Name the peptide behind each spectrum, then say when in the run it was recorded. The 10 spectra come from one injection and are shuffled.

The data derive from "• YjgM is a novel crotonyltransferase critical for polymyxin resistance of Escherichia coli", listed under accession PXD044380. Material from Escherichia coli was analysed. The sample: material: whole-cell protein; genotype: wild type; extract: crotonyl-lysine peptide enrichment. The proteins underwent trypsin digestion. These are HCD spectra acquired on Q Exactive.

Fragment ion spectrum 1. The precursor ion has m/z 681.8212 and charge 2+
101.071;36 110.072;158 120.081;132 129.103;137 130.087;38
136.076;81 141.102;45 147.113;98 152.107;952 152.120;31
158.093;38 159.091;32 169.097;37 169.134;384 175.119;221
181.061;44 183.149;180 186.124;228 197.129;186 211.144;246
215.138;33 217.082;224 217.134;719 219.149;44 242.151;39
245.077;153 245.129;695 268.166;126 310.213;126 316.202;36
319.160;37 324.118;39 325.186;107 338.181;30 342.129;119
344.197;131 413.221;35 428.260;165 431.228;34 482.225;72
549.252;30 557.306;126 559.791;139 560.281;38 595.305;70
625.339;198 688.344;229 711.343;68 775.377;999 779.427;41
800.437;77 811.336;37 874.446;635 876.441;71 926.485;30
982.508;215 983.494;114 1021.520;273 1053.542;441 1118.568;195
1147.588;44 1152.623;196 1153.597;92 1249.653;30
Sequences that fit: {"DEPFVSMEGK[Crotonyl]R": "near certain"}
Matched peaks:
m/z 775.38: y6
m/z 874.45: y7
m/z 1021.52: y8
m/z 688.34: y5
m/z 217.08: a2
m/z 175.12: y1
m/z 1118.57: y9
m/z 428.26: y3
m/z 245.08: b2
m/z 559.79: y9 2+
m/z 120.08: imm. F
m/z 344.20: int PFV
m/z 557.31: y4
m/z 342.13: b3
m/z 324.12: b3-H2O
m/z 158.09: y1-NH3
m/z 431.23: int PFVS
Eluted at 24.4 min

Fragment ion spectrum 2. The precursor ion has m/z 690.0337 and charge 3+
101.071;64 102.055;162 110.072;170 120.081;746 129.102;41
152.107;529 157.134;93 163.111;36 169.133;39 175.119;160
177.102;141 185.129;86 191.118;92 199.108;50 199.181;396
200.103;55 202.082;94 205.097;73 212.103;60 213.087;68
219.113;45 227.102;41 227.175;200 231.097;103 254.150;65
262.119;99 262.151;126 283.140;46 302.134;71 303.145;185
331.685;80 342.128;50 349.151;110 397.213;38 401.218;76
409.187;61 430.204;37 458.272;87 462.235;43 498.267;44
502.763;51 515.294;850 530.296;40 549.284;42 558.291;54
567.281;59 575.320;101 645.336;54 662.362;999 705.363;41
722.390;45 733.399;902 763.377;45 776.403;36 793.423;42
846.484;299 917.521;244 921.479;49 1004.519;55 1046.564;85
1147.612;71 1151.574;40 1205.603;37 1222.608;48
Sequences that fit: {"LLSNFFAQTEALAFGK[Crotonyl]SR": "near certain"}
Matched peaks:
m/z 662.36: y5
m/z 733.40: y6
m/z 515.29: y4
m/z 120.08: imm. F
m/z 199.18: a2
m/z 846.48: y7
m/z 917.52: y8
m/z 227.18: b2
m/z 102.06: imm. E
m/z 175.12: y1
m/z 177.10: int FG-CO
m/z 262.15: y2
m/z 349.15: int SNF
m/z 231.10: int TE
m/z 575.32: b5
m/z 262.12: int NF
m/z 202.08: int SN
m/z 157.13: int AL-CO
m/z 191.12: int FA-CO
m/z 458.27: y3
m/z 185.13: int AL
m/z 1046.56: y9
m/z 331.69: y5 2+
m/z 401.22: int FGK[Crotonyl]
m/z 205.10: int FG
m/z 1147.61: y10
m/z 302.13: int TEA
m/z 213.09: int TE-H2O
m/z 254.15: int GK[Crotonyl]
m/z 101.07: imm. Q
m/z 409.19: int NFF
m/z 200.10: int AQ
m/z 1004.52: b9-H2O
m/z 558.29: b5-NH3
m/z 645.34: y5-NH3
m/z 921.48: b8
m/z 1222.61: b11
m/z 219.11: int FA
m/z 722.39: b6
m/z 498.27: y4-NH3
m/z 462.24: int LSNF
m/z 793.42: b7
m/z 705.36: b6-NH3
m/z 1151.57: b10
m/z 776.40: b7-NH3
Eluted at 51.5 min

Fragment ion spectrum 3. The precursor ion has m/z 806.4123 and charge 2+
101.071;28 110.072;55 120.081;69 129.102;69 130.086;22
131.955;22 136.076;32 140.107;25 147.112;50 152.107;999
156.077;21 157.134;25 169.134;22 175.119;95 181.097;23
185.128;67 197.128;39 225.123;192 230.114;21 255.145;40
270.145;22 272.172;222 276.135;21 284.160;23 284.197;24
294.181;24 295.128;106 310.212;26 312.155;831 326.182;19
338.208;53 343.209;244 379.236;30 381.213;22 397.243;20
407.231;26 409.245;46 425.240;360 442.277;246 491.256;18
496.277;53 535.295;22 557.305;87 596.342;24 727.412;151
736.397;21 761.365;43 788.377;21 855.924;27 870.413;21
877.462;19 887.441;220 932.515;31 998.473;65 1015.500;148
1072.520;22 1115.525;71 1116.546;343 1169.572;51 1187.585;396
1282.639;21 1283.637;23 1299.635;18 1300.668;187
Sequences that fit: {"DK[Crotonyl]LATQC[Carbamidomethyl]GLDVAPR": "near certain"}
Matched peaks:
m/z 312.16: b2
m/z 1187.59: y11
m/z 425.24: b3
m/z 1116.55: y10
m/z 442.28: y4
m/z 343.21: y3
m/z 272.17: y2
m/z 887.44: y8
m/z 1300.67: y12
m/z 727.41: y7
m/z 1015.50: y9
m/z 295.13: b2-NH3
m/z 175.12: y1
m/z 557.31: y5
m/z 185.13: int LA
m/z 998.47: y9-NH3
m/z 496.28: b4
m/z 1169.57: y11-H2O
m/z 255.15: y2-NH3
m/z 101.07: imm. Q
m/z 407.23: b3-H2O
m/z 310.21: int K[Crotonyl]L
m/z 157.13: int LA-CO
m/z 284.16: a2
m/z 1283.64: y12-NH3
m/z 870.41: y8-NH3
m/z 230.11: int TQ
m/z 397.24: a3
m/z 326.18: y3-NH3
Eluted at 23.3 min

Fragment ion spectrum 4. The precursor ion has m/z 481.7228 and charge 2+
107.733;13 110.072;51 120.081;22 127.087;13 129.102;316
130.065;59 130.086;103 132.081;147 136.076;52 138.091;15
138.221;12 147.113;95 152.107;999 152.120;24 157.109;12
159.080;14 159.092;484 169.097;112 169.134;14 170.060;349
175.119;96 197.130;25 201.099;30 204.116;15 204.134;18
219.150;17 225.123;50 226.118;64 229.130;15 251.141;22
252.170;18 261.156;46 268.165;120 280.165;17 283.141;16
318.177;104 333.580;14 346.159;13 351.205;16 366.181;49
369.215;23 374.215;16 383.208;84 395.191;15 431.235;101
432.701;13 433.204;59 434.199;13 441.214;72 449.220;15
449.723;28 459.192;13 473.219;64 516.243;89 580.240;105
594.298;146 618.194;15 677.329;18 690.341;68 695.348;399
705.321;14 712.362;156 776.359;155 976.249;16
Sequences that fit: {"WK[Crotonyl]M[Oxidation]DGNK": "near certain"}
Matched peaks:
m/z 159.09: imm. W
m/z 129.10: y1-H2O
m/z 712.36: y6-CH4SO
m/z 776.36: y6
m/z 580.24: y5
m/z 318.18: y3
m/z 130.09: y1-NH3
m/z 147.11: y1
m/z 516.24: y5-CH4SO
m/z 383.21: b2
m/z 433.20: y4
m/z 366.18: b2-NH3
m/z 261.16: y2
m/z 449.72: p-CH4SO 2+
m/z 459.19: int K[Crotonyl]M[Oxidation]D
Eluted at 4.5 min

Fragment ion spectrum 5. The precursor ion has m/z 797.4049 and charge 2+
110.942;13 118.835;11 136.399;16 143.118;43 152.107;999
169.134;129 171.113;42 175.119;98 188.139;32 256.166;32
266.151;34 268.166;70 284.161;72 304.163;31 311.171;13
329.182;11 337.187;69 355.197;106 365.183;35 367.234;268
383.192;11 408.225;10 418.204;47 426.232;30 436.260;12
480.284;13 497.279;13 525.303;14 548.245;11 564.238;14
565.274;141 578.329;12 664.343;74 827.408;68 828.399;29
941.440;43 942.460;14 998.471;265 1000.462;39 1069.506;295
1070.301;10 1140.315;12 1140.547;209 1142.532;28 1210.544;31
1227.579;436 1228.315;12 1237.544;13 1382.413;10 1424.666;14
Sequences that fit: {"VAK[Crotonyl]SAAGNYVFNER": "near certain"}
Matched peaks:
m/z 1227.58: y11
m/z 1069.51: y9
m/z 367.23: b3
m/z 998.47: y8
m/z 1140.55: y10
m/z 565.27: y4
m/z 355.20: int AK[Crotonyl]S
m/z 175.12: y1
m/z 664.34: y5
m/z 284.16: int K[Crotonyl]S
m/z 268.17: int AK[Crotonyl]
m/z 337.19: int AK[Crotonyl]S-H2O
m/z 827.41: y6
m/z 418.20: y3
m/z 143.12: a2
m/z 171.11: b2
m/z 266.15: int K[Crotonyl]S-H2O
m/z 256.17: int K[Crotonyl]S-CO
m/z 1210.54: y11-NH3
m/z 304.16: y2
m/z 426.23: int AK[Crotonyl]SA
m/z 525.30: b5
m/z 436.26: b4-H2O
m/z 578.33: b6-H2O
m/z 548.25: y4-NH3
Eluted at 20.7 min

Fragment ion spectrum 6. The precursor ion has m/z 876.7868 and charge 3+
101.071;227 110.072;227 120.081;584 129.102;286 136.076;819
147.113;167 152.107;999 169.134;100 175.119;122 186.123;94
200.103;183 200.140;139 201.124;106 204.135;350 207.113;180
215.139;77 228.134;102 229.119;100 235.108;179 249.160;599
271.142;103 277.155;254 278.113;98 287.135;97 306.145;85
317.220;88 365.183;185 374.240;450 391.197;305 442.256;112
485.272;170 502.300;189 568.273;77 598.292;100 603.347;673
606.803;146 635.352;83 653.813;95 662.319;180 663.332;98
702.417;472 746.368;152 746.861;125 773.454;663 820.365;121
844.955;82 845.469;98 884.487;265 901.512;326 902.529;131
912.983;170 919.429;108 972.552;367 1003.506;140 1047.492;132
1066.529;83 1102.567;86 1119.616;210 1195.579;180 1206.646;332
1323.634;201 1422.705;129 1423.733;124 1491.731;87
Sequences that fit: {"LYNLK[Crotonyl]DHNEQVSFAQAVTQGLGK": "near certain"}
Matched peaks:
m/z 136.08: imm. Y
m/z 603.35: y6
m/z 773.45: y8
m/z 249.16: a2
m/z 120.08: imm. F
m/z 702.42: y7
m/z 374.24: y4
m/z 972.55: y10
m/z 204.14: y2
m/z 1206.65: y12
m/z 901.51: y9
m/z 391.20: b3
m/z 129.10: y1-H2O
m/z 884.49: y9-NH3
m/z 277.16: b2
m/z 101.07: imm. Q
m/z 110.07: imm. H
m/z 1119.62: y11
m/z 1323.63: b10
m/z 502.30: y5
m/z 200.10: int AQ
m/z 207.11: int SF-CO
m/z 1195.58: b9
m/z 662.32: b10 2+
m/z 235.11: int SF
m/z 485.27: y5-NH3
m/z 147.11: y1
m/z 746.37: b12-H2O 2+
m/z 200.14: int NL-CO
m/z 1422.71: b11
m/z 746.86: b12-NH3 2+
m/z 442.26: y9-H2O 2+
m/z 201.12: int VT
m/z 271.14: int AQA
m/z 228.13: int NL
m/z 598.29: b9 2+
m/z 278.11: int YN
m/z 287.14: int TQG
m/z 653.81: b10-NH3 2+
m/z 186.12: y2-H2O
m/z 317.22: y3
m/z 1491.73: b12-H2O
m/z 306.15: int SFA
m/z 1066.53: b8
Eluted at 40.4 min

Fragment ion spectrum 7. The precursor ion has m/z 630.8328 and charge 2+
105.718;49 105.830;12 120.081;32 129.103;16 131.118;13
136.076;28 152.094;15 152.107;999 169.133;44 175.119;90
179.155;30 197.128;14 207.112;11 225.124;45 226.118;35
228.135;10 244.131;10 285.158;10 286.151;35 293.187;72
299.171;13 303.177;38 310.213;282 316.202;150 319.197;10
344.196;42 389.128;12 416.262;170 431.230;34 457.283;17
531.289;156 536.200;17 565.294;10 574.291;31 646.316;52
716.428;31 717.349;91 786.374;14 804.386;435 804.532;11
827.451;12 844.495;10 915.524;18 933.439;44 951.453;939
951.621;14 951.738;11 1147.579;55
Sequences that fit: {"IK[Crotonyl]FSADDIQR": "near certain"}
Matched peaks:
m/z 951.45: y8
m/z 804.39: y7
m/z 310.21: b2
m/z 416.26: y3
m/z 531.29: y4
m/z 316.20: int K[Crotonyl]F-CO
m/z 717.35: y6
m/z 175.12: y1
m/z 293.19: b2-NH3
m/z 1147.58: y9
m/z 646.32: y5
m/z 933.44: y8-H2O
m/z 344.20: int K[Crotonyl]F
m/z 303.18: y2
m/z 286.15: y2-NH3
m/z 431.23: int K[Crotonyl]FS
m/z 120.08: imm. F
m/z 574.29: y9 2+
m/z 457.28: b3
m/z 786.37: y7-H2O
m/z 299.17: b5-H2O 2+
m/z 389.13: int SADD
Eluted at 20.3 min

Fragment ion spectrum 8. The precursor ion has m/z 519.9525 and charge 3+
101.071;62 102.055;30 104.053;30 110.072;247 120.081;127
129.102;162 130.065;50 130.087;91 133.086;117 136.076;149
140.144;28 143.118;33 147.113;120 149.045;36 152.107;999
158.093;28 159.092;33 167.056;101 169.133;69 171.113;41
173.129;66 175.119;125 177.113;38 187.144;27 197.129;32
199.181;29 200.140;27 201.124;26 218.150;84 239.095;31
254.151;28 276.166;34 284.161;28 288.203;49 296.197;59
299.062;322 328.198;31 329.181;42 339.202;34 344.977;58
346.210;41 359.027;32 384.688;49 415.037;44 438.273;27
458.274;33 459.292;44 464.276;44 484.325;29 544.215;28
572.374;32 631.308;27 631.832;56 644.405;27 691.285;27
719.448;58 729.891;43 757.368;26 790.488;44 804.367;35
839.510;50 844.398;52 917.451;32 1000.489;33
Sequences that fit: {"VK[Crotonyl]GYDHAFLLQAK": "near certain"}
Matched peaks:
m/z 110.07: imm. H
m/z 129.10: y1-H2O
m/z 136.08: imm. Y
m/z 120.08: imm. F
m/z 147.11: y1
m/z 130.09: y1-NH3
m/z 218.15: y2
m/z 101.07: imm. Q
m/z 296.20: b2
m/z 719.45: y6
m/z 631.83: y11 2+
m/z 384.69: b6 2+
m/z 459.29: y4
m/z 464.28: y8 2+
m/z 790.49: y7
m/z 729.89: y12 2+
m/z 329.18: y3-NH3
m/z 346.21: y3
m/z 177.11: b3 2+
m/z 572.37: y5
m/z 328.20: y3-H2O
m/z 631.31: b5
m/z 200.14: y2-H2O
m/z 201.12: y2-NH3
Eluted at 24.8 min

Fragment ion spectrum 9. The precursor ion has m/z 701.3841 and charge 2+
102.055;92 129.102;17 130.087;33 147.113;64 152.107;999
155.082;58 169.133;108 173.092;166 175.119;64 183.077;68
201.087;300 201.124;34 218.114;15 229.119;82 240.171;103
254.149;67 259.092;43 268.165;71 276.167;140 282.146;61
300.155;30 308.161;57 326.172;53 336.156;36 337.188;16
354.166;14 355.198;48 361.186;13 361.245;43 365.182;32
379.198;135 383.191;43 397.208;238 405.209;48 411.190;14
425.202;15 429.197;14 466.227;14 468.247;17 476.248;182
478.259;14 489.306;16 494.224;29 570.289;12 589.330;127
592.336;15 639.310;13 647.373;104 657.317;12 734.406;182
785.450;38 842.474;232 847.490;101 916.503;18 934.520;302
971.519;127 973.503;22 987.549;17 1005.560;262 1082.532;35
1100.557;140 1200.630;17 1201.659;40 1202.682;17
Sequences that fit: {"AEK[Crotonyl]ASLSGTQTIK": "near certain"}
Matched peaks:
m/z 934.52: y9
m/z 201.09: b2
m/z 1005.56: y10
m/z 397.21: b3
m/z 734.41: y7
m/z 173.09: a2
m/z 379.20: b3-H2O
m/z 647.37: y6
m/z 847.49: y8
m/z 102.06: imm. E
m/z 183.08: b2-H2O
m/z 147.11: y1
m/z 326.17: b6-NH3 2+
m/z 355.20: int K[Crotonyl]AS
m/z 361.25: y3
m/z 130.09: y1-NH3
m/z 916.50: y9-H2O
m/z 468.25: b4
m/z 129.10: y1-H2O
m/z 987.55: y10-H2O
m/z 489.31: y4
m/z 337.19: int K[Crotonyl]AS-H2O
m/z 592.34: y11-H2O 2+
Eluted at 11.7 min

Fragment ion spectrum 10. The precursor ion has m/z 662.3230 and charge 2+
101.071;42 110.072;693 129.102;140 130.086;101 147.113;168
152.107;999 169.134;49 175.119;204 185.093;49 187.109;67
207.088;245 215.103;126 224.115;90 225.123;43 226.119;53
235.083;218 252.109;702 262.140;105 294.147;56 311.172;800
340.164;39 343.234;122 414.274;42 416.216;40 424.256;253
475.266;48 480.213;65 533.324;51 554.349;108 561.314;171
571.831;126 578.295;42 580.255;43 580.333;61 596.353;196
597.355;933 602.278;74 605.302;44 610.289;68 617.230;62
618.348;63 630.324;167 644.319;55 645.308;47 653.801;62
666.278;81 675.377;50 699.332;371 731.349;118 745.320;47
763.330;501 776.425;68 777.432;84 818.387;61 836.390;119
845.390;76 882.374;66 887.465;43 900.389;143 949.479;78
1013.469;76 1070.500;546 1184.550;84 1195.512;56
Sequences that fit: {"NK[Crotonyl]IHPGEAM[Oxidation]DK": "near certain"}
Matched peaks:
m/z 311.17: b2
m/z 110.07: imm. H
m/z 763.33: y7
m/z 699.33: y7-CH4SO
m/z 424.26: b3
m/z 561.31: b4
m/z 147.11: y1
m/z 630.32: p-CH4SO 2+
m/z 900.39: y8
m/z 129.10: y1-H2O
m/z 836.39: y8-CH4SO
m/z 262.14: y2
m/z 130.09: y1-NH3
m/z 666.28: y6
m/z 949.48: y9-CH4SO
m/z 1013.47: y9
m/z 602.28: y6-CH4SO
m/z 882.37: y8-H2O
m/z 480.21: y4
m/z 294.15: b2-NH3
m/z 533.32: a4
m/z 745.32: y7-H2O
m/z 605.30: y10 2+
m/z 416.22: y4-CH4SO
Eluted at 4.1 min